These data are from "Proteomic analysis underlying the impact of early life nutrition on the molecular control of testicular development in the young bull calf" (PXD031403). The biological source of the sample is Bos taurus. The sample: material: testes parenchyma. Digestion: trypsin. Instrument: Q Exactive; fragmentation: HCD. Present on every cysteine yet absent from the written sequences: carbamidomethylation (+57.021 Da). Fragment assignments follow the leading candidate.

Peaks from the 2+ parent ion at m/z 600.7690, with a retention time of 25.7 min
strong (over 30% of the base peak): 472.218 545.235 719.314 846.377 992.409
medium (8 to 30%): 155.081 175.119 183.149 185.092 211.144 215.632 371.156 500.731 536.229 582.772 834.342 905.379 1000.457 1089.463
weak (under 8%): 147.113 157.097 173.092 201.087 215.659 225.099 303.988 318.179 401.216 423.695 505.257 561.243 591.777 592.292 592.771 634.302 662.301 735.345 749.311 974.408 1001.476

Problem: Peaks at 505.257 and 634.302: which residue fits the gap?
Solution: With a residue mass of 129.043, glutamate (E) matches the gap of 129.045.

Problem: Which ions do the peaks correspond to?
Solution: [(175.119, "y1 +R"), (505.257, "y4 +AVC"), (634.302, "y5 +E"), (846.377, "y7 +PD"), (423.695, "y7²⁺"), (472.218, "y8²⁺ +P"), (1000.457, "y9 +G"), (500.731, "y9²⁺"), (201.087, "b2 +AE"), (173.092, "a2")]

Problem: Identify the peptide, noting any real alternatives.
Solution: AEGPPDEAVCR - 99%